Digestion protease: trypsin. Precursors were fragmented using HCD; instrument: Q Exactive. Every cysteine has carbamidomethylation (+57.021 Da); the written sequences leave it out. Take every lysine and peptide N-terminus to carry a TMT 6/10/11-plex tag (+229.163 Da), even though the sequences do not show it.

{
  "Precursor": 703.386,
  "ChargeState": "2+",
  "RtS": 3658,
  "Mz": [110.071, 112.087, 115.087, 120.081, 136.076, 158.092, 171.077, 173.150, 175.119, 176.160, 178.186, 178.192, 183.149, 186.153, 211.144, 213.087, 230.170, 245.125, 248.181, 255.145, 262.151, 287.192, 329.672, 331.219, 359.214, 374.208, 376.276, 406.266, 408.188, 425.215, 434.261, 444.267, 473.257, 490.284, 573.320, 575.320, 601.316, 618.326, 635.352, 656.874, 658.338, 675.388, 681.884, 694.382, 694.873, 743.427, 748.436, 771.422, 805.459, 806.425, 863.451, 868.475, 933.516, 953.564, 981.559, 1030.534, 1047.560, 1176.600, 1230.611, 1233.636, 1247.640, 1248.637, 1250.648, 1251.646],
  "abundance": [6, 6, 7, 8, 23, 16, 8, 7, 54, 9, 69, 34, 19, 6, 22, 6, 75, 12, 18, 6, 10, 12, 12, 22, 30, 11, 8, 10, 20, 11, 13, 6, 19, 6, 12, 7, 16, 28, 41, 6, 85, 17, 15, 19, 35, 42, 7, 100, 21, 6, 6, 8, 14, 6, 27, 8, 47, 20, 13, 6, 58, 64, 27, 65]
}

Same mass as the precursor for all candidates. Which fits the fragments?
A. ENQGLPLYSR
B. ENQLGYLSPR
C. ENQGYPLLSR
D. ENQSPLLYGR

Selected: A, ENQGLPLYSR. Totals of matched b and y ions: 15 for A, 9 for B, 10 for C and 7 for D.

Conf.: secure
Annotated peaks: 112.087 immonium R-NH3; 136.076 immonium Y; 158.092 y1-NH3; 175.119 y1; 183.149 int LP-CO; 211.144 int LP; 230.170 intact tag; 245.125 y2-NH3; 262.151 y2; 331.219 a1; 359.214 b1; 374.208 int PLY; 408.188 y3-NH3; 425.215 y3; 473.257 b2; 573.320 a3; 601.316 b3; 618.326 y5-NH3; 635.352 y5; 658.338 b4; 694.382 precursor-H2O(2+); 694.873 precursor-NH3(2+); 743.427 a5; 748.436 y6; 771.422 b5; 805.459 y7; 868.475 b6; 933.516 y8; 953.564 a7; 981.559 b7; 1030.534 y9-NH3; 1047.560 y9